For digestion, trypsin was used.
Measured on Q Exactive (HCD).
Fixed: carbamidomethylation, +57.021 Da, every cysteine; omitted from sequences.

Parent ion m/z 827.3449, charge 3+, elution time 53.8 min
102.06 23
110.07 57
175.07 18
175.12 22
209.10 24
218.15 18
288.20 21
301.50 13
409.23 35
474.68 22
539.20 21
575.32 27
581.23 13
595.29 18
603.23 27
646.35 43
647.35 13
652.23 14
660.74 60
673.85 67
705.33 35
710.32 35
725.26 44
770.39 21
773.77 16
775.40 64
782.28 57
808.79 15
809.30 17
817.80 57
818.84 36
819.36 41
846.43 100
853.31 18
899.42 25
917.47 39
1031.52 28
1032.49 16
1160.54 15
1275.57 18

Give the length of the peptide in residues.
Residue count: 22.

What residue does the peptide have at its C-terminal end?
Arginine [R].

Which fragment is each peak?
175.12: y1 +R, 288.20: y2 +L, 575.32: y5 +SAE, 646.35: y6 +A, 775.40: y7 +E, 846.43: y8 +A, 917.47: y9 +A, 1031.52: y10 +N, 1275.57: y12 +DE, 209.10: b2 +HA, 581.23: b5 +ENE, 474.68: b8++ +HDD, 539.20: b9++ +E, 603.23: b10++ +Q, 660.74: b11++ +D, 725.26: b12++ +E, 782.28: b13++ +N, 817.80: b14++ +A, 853.31: b15++ +A, 652.23: b11-NH3++, 773.77: b13-NH3++, 808.79: b14-H2O++, 102.06: immonium E, 110.07: immonium H

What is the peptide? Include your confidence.
HAENEHDDEQDENAAEASAELR [99%]

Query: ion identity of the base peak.
Ion: y8. m/z: 846.43. Corresponds to the last 8 residues (AEASAELR), charge 1+.

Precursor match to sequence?
The calculated m/z equals 827.3446; accordingly, the error equals +0.4 ppm.